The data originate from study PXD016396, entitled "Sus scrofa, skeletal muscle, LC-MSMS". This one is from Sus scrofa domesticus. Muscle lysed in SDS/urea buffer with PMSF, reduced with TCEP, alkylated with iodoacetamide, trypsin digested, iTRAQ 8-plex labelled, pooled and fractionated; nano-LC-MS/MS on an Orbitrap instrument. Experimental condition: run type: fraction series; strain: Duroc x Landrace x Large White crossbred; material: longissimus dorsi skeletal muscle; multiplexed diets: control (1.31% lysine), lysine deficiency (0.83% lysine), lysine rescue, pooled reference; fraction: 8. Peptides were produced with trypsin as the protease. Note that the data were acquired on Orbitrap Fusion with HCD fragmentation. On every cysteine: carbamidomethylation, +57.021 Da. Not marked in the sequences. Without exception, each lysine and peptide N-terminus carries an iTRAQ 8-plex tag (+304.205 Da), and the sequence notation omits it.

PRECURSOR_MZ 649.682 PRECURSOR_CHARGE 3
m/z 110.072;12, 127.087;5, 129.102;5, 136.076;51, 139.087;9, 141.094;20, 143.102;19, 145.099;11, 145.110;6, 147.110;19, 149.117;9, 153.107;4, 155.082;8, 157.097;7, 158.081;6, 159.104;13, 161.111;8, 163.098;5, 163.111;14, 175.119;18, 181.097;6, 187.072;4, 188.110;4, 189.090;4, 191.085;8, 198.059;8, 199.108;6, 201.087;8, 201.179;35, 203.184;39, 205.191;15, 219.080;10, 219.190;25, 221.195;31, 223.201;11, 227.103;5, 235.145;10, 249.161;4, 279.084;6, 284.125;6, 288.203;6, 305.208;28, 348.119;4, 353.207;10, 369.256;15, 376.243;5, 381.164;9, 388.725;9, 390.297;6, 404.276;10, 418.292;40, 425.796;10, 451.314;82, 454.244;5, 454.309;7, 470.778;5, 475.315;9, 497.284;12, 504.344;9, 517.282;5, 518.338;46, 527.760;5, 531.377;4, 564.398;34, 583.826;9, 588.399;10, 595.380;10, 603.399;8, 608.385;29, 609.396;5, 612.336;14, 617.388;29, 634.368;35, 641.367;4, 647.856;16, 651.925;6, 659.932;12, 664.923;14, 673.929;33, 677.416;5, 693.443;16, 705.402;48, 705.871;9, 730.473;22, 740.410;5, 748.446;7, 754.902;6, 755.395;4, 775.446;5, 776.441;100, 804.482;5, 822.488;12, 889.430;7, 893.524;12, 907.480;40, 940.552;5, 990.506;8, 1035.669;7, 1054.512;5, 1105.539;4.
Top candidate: ITDAAMM[+15.9949]AEELK (confidence 0.99)
Formula: C69[13C]14H143N19[15N]2O27S2
Calculated monoisotopic mass: 1946.0314 Da
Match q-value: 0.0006
Order not fixed by the main ion series: T2-D3
Identified fragments: 776.441 (b5), 451.314 (y1), 705.402 (b4), 907.480 (b6), 418.292 (b1), 634.368 (b3), 564.398 (y2), 693.443 (y3), 893.524 (y5), 822.488 (y4), 748.446 (a5), 390.297 (a1), 1054.512 (b7), 804.482 (y4-H2O), 348.119 (M[+15.9949]AE internal)